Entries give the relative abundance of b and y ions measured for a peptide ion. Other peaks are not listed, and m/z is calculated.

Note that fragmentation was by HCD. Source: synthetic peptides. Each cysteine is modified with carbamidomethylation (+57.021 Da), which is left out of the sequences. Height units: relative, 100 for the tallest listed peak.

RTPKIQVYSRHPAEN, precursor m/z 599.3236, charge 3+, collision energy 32
133.061 19 y1
242.156 5 b4^2
258.156 8 b2
262.103 10 y2
298.698 8 b5^2
333.140 3 y3
362.727 8 b6^2
405.696 3 y7^2
412.261 16 b7^2
430.193 43 y4
483.304 23 b4
493.793 4 b8^2
536.762 4 y9^2
567.252 3 y5
596.388 11 b5
600.791 6 y10^2
615.359 46 b10^2
683.889 100 b11^2
723.353 5 y6
724.446 3 b6
732.415 3 b12^2
767.934 25 b13^2
769.907 2 y13^2
810.385 23 y7
820.431 2 y14^2
832.455 22 b14^2
973.449 46 y8
1072.517 19 y9
1200.576 6 y10

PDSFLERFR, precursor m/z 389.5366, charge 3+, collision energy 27
175.119 3 y1
213.087 3 b2
239.648 3 y3^2
300.119 1 b3
304.169 1 y4^2
322.187 1 y2
360.711 2 y5^2
423.211 1 b7^2
434.245 4 y6^2
447.187 1 b4
477.761 52 y7^2
496.745 1 b8^2
535.275 100 y8^2
560.271 1 b5
607.331 1 y4
720.415 1 y5

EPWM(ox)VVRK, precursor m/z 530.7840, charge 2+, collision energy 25
147.113 22 y1
227.103 3 b2
303.214 50 y2
324.697 3 y5^2
402.282 38 y3
417.736 98 y6^2
457.731 15 b7^2
466.263 100 y7^2
501.351 45 y4
648.386 31 y5
834.465 41 y6
914.455 18 b7

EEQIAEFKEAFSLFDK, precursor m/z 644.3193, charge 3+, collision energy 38
147.113 92 y1
259.092 16 b2
262.140 94 y2
387.151 15 b3
409.208 100 y3
522.292 31 y4
542.787 17 y9^2
588.283 9 b10^2
609.324 70 y5
616.322 28 y10^2
716.361 33 y12^2
756.393 57 y6
772.903 12 y13^2
827.430 60 y7
956.472 86 y8
1084.567 28 y9
1231.636 19 y10

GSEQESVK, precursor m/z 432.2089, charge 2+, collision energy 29
145.061 50 b2
147.113 87 y1
246.181 21 y2
295.661 3 y5^2
333.213 50 y3
403.698 12 y7^2
462.256 57 y4
590.314 97 y5
719.357 100 y6

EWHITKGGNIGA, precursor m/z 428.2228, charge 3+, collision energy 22
147.076 100 y2
260.160 6 y3
359.198 4 y8^2
374.203 3 y4
453.188 8 b3
512.254 48 b9^2
566.272 8 b4
568.796 33 b10^2
597.307 36 b11^2
667.320 6 b5
1023.501 6 b9

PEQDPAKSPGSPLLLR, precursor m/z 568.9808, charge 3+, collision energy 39
175.119 23 y1
227.103 41 b2
288.203 5 y2
306.216 12 y5^2
349.732 2 y6^2
355.161 15 b3
401.287 14 y3
426.769 11 y8^2
427.206 6 b8^2
470.188 44 b4
514.371 14 y4
534.332 3 y10^2
567.241 3 b5
569.851 1 y11^2
611.424 55 y5
618.377 5 y12^2
638.278 8 b6
698.456 17 y6
755.477 44 y7
766.373 3 b7
804.441 2 y15^2
852.530 100 y8
939.562 51 y9
1067.657 9 y10
1138.694 4 y11
1235.747 5 y12

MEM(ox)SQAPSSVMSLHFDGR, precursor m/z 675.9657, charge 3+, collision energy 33
175.119 37 y1
232.140 54 y2
261.090 28 b2
408.126 12 b3
494.236 23 y4
574.779 9 y10^2
618.296 7 y11^2
631.295 42 y5
666.822 100 y12^2
702.340 25 y13^2
744.379 27 y6
831.411 43 y7
962.451 47 y8
1061.520 21 y9
1235.584 11 y11
1332.636 43 y12

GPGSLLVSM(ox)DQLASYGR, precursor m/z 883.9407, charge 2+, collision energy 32
155.081 14 b2
175.119 12 y1
212.103 14 b3
232.140 14 y2
299.135 15 b4
395.204 21 y3
412.219 23 b5
482.236 23 y4
525.303 16 b6
553.273 32 y5
624.372 20 b7
666.357 11 y6
794.416 38 y7
909.442 21 y8
1056.478 26 y9
1143.510 100 y10
1242.578 73 y11
1355.662 38 y12
1468.746 14 y13

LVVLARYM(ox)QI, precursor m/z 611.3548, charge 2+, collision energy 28
132.102 2 y1
213.160 100 b2
260.160 7 y2
312.228 32 b3
326.729 1 b6^2
407.196 3 y3
408.261 1 b7^2
425.312 3 b4
455.744 2 y7^2
481.778 1 b8^2
496.349 1 b5
505.279 5 y8^2
545.807 1 b9^2
554.813 1 y9^2
570.259 1 y4
652.450 3 b6
726.360 5 y5
797.397 21 y6
815.514 2 b7
910.482 24 y7
962.549 6 b8
1009.550 38 y8
1090.608 2 b9
1108.618 2 y9

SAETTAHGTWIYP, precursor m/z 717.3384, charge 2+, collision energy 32
116.071 100 y1
159.076 5 b2
279.134 63 y2
288.119 2 b3
389.167 1 b4
428.693 2 b9^2
521.733 4 b10^2
561.251 2 b6
578.275 1 b11^2
698.310 16 b7
755.332 12 b8
856.380 30 b9
1042.459 63 b10
1155.543 83 b11
1318.606 28 b12

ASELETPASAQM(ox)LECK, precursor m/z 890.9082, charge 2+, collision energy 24
147.113 2 y1
159.076 2 b2
288.119 17 b3
307.143 7 y2
401.203 12 b4
436.186 5 y3
530.246 13 b5
549.270 4 y4
575.765 9 y10^2
626.289 8 y11^2
631.293 21 b6
690.810 1 y12^2
696.305 4 y5
728.346 1 b7
747.352 4 y13^2
799.383 3 b8
811.874 1 y14^2
824.364 5 y6
855.390 1 y15^2
886.415 2 b9
895.401 6 y7
957.452 1 b10
982.433 10 y8
1053.470 5 y9
1085.511 1 b11
1150.523 100 y10
1232.546 1 b12
1251.571 31 y11
1345.630 1 b13
1380.613 14 y12
1474.673 1 b14
1493.697 2 y13
1634.704 1 b15

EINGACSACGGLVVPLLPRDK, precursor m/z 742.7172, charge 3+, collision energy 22
243.134 21 b2
314.692 3 y5^2
357.177 8 b3
414.198 2 b4
419.761 85 y7^2
469.295 17 y8^2
485.235 10 b5
515.294 16 y4
518.829 4 y9^2
628.378 4 y5
632.393 10 y12^2
712.408 24 y13^2
747.927 22 y14^2
791.443 55 y15^2
838.515 58 y7
871.458 100 y16^2
906.977 20 y17^2
935.487 41 y18^2
937.583 9 y8
992.509 60 y19^2
1190.493 4 b12
1289.561 5 b13
1388.630 3 b14